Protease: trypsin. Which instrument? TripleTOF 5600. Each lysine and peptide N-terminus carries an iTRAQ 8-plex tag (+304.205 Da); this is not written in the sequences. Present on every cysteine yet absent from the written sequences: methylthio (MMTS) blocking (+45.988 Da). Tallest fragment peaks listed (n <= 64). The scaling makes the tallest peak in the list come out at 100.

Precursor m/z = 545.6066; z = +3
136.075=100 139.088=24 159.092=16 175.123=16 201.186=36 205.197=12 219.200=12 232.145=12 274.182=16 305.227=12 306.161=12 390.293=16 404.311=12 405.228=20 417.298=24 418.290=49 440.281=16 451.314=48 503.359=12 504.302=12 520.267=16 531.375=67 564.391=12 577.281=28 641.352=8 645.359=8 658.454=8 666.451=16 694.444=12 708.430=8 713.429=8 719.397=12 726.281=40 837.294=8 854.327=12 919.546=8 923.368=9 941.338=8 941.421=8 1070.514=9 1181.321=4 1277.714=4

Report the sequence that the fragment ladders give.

The neutral mass of the precursor (m/z 545.6066, 3+) is 1633.798 Da.

y series (read from the C-terminus; start 19.018, water plus a proton):
y2 306.161: +287.143 = possibly M + R, or T + W
y3 405.228: +99.067 = V
y5 577.281: +172.053 = possibly D + G
y6 726.281: +149.000 = C(+45.99)
y7 854.327: +128.046 = Q
What remains between the final y ion and the whole peptide (MH+)? 780.48 = residues not identified by this step

b series (read from the N-terminus; start 1.007, a proton):
b1 418.290: +417.283 = L/I with the terminal +304.21
b2 531.375: +113.085 = L/I
b3 694.444: +163.069 = Y

Across the two ladders, b 694.444 to the complement of y 854.327: 87.04 = S

Combined: LLYSQC[gap 172.053]V[gap 287.143]. These steps give only the mass of each gap. L = Leu or Ile.

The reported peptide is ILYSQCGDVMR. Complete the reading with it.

- GD: calculated 172.048, observed 172.053
- MR: calculated 287.142, observed 287.143
Calculated mass 1633.793 Da; observed 1633.798 Da.

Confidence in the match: very high
Identified fragments:
ion	m/z
y_2 +MR	306.161
y_3 +V	405.228
y_5 +GD	577.281
y_6 +C	726.281
y_7 +Q	854.327
b_1 +I	418.290
b_2 +L	531.375
b_3 +Y	694.444
y_7-NH3	837.294
y_8-H2O	923.368
a_3	666.451
Y immonium	136.075